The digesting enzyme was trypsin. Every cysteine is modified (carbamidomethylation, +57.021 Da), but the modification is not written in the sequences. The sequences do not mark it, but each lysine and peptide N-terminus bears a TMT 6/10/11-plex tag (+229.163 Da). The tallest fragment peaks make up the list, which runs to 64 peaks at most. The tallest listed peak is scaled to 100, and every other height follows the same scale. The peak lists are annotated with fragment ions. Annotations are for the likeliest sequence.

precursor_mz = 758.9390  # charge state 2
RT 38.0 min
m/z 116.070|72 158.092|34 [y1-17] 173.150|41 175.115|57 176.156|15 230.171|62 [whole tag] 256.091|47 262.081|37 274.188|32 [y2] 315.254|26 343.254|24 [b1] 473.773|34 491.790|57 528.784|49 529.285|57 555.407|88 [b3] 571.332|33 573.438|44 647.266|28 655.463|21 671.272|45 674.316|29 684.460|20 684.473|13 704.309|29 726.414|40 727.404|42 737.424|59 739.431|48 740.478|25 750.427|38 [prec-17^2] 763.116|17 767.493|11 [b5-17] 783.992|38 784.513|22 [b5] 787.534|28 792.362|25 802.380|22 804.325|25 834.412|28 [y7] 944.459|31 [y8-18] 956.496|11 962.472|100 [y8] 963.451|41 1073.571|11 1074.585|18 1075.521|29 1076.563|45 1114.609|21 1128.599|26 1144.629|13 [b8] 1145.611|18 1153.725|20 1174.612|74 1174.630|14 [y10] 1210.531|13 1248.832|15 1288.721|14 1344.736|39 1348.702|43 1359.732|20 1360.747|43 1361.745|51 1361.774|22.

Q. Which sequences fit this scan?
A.
- LVLQTCEAVVR - 99%

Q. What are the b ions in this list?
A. b1, b3, b5 and b8.

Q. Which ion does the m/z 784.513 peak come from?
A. The identity of the m/z 784.513 peak is b5: the first 5 residues (LVLQT), charge 1+.

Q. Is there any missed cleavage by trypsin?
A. None present.

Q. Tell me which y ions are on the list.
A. y2, y7, y8 and y10.